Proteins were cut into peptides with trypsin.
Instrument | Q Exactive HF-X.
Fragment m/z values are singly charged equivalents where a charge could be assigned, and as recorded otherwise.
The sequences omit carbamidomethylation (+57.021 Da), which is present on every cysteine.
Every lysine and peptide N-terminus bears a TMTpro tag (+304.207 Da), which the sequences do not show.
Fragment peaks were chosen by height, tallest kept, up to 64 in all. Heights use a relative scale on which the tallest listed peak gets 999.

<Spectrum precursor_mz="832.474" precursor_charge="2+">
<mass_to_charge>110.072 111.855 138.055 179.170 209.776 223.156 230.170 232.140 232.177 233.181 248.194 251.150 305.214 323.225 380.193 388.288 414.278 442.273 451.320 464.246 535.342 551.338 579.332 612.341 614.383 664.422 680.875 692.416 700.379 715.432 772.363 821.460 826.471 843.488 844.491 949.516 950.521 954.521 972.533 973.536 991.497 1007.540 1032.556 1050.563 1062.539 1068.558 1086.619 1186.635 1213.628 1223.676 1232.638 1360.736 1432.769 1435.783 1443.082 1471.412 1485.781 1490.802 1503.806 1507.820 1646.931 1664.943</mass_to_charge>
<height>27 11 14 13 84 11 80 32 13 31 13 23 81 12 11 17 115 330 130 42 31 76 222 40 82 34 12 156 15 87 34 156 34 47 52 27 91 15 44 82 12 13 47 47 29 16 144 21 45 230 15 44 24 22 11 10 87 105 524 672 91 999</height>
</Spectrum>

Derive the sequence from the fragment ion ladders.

The precursor, m/z 832.474 with charge state 2+, has neutral mass 1662.933 Da.

Here is the y series, read from the C-terminus and starting from water plus a proton (19.018):
y1 451.320: +432.302 = K(+304.21)
y2 614.383: +163.063 = Y
y3 715.432: +101.049 = T
y4 843.488: +128.056 = Q
y5 972.533: +129.045 = E
Subtracting the last y ion from MH+: 691.41 = a stretch of undetermined residues

b ions in order from the N-terminus, measured from a proton (1.007):
b1 442.273: +441.266 = H with the terminal +304.21
b2 579.332: +137.059 = H
b3 692.416: +113.084 = L/I
b4 821.460: +129.044 = E
b5 949.516: +128.056 = Q
b6 1050.563: +101.047 = T
b7 1213.628: +163.065 = Y
Final b -> MH+ less water: 432.30 = K(+304.21)

HHLEQTYK, calculated mass 1662.934 Da, is the peptide that was matched. Caveat: nothing in these steps tells L from I.

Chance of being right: 99%
Annotation:
- imm(H), 110.072
- tag ion, 305.214
- int HLE, 380.193
- a1, 414.278
- b1, 442.273
- y1, 451.320
- a2, 551.338
- b2, 579.332
- y2, 614.383
- a3, 664.422
- b3, 692.416
- y3, 715.432
- b4, 821.460
- y4, 843.488
- b5, 949.516
- y5-H2O, 954.521
- y5, 972.533
- b6-H2O, 1032.556
- b6, 1050.563
- b7, 1213.628